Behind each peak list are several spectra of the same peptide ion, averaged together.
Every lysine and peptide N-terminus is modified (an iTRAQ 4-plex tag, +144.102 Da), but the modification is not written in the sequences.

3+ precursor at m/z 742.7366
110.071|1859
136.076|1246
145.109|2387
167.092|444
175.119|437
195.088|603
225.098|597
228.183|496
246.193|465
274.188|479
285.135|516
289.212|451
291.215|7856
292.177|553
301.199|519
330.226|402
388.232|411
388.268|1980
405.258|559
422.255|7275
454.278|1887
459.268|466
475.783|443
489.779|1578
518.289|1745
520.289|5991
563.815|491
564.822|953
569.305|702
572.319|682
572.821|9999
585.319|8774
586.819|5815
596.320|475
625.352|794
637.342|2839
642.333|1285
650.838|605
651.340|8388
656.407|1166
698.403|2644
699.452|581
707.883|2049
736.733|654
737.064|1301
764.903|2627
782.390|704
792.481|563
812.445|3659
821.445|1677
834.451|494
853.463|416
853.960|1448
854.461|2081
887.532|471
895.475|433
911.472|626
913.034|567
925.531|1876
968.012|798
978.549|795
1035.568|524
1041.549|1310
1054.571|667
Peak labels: y(1) +K at 291.215, y(2) +M at 422.255, y(3) +Y at 585.319, y(4) +L at 698.403, y(5) +N at 812.445, y(6) +L at 925.531, y(7) +E at 1054.571, y(8)^2 +H at 596.320, y(12)^2 at 853.960, y(13)^2 +D at 911.472, y(14)^2 +I at 968.012, b(1) +F at 292.177, b(2) +I at 405.258, b(3) +D at 520.289, b(4) +K at 792.481, b(6) +GE at 978.549, b(6)^2 at 489.779, b(7) +G at 1035.568, b(7)^2 at 518.289, b(8)^2 +H at 586.819, b(9)^2 +E at 651.340, b(10)^2 +L at 707.883, b(11)^2 +N at 764.903, b(12)^2 +L at 821.445, y(1)-NH3 at 274.188, b(4)-NH3^2 at 388.232, b(9)-H2O^2 at 642.333, parent-H2O^3 at 736.733, parent-NH3^3 at 737.064, internal-GH-CO at 167.092, internal-GH at 195.088, internal-KG at 330.226, internal-KGE at 459.268, immonium H at 110.071, immonium Y at 136.076, intact tag at 145.109, y(12)^2 13C at 854.461
Peptide: FIDKGEGHELNLYMK 99%
Modifications: only the fixed ones
Formula: C93[13C]9H160N23[15N]3O27S
Theoretical neutral mass: 2225.1880 Da
Share of listed intensity explained: 73%

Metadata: The specimen is from Plasmodium falciparum. Fragmentation type: HCD.